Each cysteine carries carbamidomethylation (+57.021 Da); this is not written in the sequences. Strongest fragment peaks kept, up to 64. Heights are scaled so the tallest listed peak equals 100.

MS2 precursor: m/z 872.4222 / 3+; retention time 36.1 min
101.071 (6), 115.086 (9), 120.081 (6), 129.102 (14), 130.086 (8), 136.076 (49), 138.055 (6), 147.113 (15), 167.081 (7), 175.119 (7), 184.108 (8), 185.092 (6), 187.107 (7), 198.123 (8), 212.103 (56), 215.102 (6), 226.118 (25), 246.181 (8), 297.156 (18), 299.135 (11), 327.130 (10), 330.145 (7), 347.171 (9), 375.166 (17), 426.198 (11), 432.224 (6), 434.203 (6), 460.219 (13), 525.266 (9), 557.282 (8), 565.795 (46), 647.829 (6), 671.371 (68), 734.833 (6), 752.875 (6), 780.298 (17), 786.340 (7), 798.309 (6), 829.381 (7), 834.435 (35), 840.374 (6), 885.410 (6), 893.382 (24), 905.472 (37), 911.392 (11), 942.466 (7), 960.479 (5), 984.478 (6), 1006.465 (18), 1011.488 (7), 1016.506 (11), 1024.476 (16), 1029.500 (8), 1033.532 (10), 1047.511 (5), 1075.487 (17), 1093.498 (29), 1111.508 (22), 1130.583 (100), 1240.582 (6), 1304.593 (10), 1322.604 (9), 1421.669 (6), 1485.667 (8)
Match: EPTM(ox)HGEILSPNYPQAYPNDVVK [moderate] / EP(ox)TMHGEILSPNYPQAYPNDVVK [very weak] / EPTMH(ox)GEILSPNYPQAYPNDVVK [very weak]
Same sequence; the site is what is uncertain.
Precursor neutral mass: 2614.245 Da
Peaks accounted for for the leading candidate: 147.113 -> y1; 246.181 -> y2; 671.371 -> y6; 834.435 -> y7; 905.472 -> y8; 1033.532 -> y9; 1130.583 -> y10; 565.795 -> y10++; 752.875 -> y13++; 798.309 -> b7; 911.392 -> b8; 1024.476 -> b9; 1111.508 -> b10; 1322.604 -> b12; 1485.667 -> b13; 129.102 -> y1-H2O; 130.086 -> y1-NH3; 1016.506 -> y9-NH3; 557.282 -> y10-NH3++; 780.298 -> b7-H2O; 893.382 -> b8-H2O; 960.479 -> b9-CH4SO; 1006.465 -> b9-H2O; 1047.511 -> b10-CH4SO; 1093.498 -> b10-H2O; 1304.593 -> b12-H2O; 1421.669 -> b13-CH4SO; 167.081 -> int SP-H2O; 184.108 -> int PN-CO; 185.092 -> int SP; 187.107 -> int DV-CO; 198.123 -> int PQ-CO; 212.103 -> int PN; 215.102 -> int DV; 226.118 -> int PQ; 297.156 -> int PQA; 299.135 -> int SPN; 327.130 -> int PND; 375.166 -> int PNY; 426.198 -> int PNDV; 460.219 -> int YPQA; 525.266 -> int PNDVV; 101.071 -> Imm-Q; 136.076 -> Imm-Y

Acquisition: The sample was sourced from Mus musculus. The sample: material: blood plasma. Cleaved with trypsin. The data were collected using HCD fragmentation.